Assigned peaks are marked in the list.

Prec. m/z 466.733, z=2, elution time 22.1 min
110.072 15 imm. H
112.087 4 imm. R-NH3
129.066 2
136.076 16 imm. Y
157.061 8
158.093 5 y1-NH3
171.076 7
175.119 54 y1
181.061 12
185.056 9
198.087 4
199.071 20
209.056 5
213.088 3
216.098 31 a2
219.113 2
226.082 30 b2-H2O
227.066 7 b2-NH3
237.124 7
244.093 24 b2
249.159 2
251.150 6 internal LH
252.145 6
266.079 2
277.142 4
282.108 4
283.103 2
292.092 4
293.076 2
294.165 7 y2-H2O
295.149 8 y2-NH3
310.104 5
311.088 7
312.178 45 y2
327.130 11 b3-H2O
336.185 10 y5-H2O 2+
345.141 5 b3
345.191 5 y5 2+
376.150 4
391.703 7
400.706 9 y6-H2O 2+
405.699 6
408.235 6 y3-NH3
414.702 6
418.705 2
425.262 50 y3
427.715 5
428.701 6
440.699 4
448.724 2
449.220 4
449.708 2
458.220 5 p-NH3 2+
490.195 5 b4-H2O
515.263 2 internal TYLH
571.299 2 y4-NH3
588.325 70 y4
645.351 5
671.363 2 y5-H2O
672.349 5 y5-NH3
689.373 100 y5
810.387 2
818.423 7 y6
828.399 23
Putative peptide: NETYLHR
Confidence: 99%
Mods: none
Bond coverage: 6 of 6
Order not shown by the fragments: none

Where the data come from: The material is from Homo sapiens. Tandem mass spectra were obtained by HCD.